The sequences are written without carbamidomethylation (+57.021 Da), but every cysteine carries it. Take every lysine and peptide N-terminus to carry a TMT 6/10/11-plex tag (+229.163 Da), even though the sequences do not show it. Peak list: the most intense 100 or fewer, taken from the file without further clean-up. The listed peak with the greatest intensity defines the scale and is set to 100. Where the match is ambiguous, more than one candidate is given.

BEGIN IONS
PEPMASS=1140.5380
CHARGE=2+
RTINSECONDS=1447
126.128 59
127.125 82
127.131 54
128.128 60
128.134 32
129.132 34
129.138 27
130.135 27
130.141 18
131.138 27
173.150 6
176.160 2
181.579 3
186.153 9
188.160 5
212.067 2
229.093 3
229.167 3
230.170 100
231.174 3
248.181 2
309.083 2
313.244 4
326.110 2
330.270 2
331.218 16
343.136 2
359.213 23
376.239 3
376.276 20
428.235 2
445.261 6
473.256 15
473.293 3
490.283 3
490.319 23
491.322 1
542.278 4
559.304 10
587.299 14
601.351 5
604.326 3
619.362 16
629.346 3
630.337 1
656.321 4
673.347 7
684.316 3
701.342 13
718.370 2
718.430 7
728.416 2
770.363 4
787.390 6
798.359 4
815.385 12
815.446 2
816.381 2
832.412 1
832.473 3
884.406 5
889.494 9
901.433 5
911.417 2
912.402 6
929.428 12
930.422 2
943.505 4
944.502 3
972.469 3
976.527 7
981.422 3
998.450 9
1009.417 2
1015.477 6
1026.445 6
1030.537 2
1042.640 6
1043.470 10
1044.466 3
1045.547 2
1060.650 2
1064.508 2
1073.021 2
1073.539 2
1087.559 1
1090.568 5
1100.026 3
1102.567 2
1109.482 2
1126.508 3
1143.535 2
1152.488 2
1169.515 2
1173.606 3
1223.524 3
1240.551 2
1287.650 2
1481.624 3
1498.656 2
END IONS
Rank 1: ENNNNNNM[Oxidation]NSGNVENK - 0.99
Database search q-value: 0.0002
Protein: carbamoyl-phosphate synthase (ammonia) (PF3D7_1308200, Q8IEN3)
Protein positions: 1280-1295
Species: Plasmodium falciparum
Measured neutral mass: 2279.061 Da
Assigned peaks:
mz,ion
126.128,reporter ion
127.125,reporter ion
127.131,reporter ion
128.128,reporter ion
128.134,reporter ion
129.132,reporter ion
129.138,reporter ion
130.135,reporter ion
130.141,reporter ion
131.138,reporter ion
229.093,int(NN)
230.170,tag ion
231.174,tag ion isotope
331.218,a1
343.136,int(NNN)
359.213,b1
376.276,y1
445.261,a2
473.256,b2
473.293,y2-NH3
490.319,y2
491.322,y2 isotope
559.304,a3
587.299,b3
601.351,y3-H2O
619.362,y3
673.347,a4
684.316,b4-NH3
701.342,b4
718.430,y4
787.390,a5
798.359,b5-NH3
815.385,b5
815.446,y5-NH3
816.381,b5 isotope
832.473,y5
889.494,y6
901.433,a6
911.417,b6-H2O
912.402,b6-NH3
929.428,b6
976.527,y7
1015.477,a7
1026.445,b7-NH3
1043.470,b7
1044.466,b7 isotope
1073.539,y8-NH3
1090.568,y8
1126.508,b8-CH4SO
1173.606,y9-CH4SO
1240.551,b9-CH4SO
1287.650,y10-CH4SO
1498.656,b12-CH4SO

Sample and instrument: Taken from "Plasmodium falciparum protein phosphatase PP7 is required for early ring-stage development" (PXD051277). The sample was taken from Plasmodium falciparum 3D7. The sample: strain: 3D7 DiCre PP7-HA:loxP; material: schizonts (saponin-lysed parasite pellet); medium: RPMI 1640 with Albumax II in human erythrocytes; extract: SMOAC phosphopeptide enrichment, basic reversed-phase fractionation; tmt channels: vehicle (DMSO) vs rapamycin-induced PP7 disruption, 5 each; fraction: fraction 4. enzyme=trypsin. The instrument in this experiment was Orbitrap Eclipse; ions were fragmented by HCD.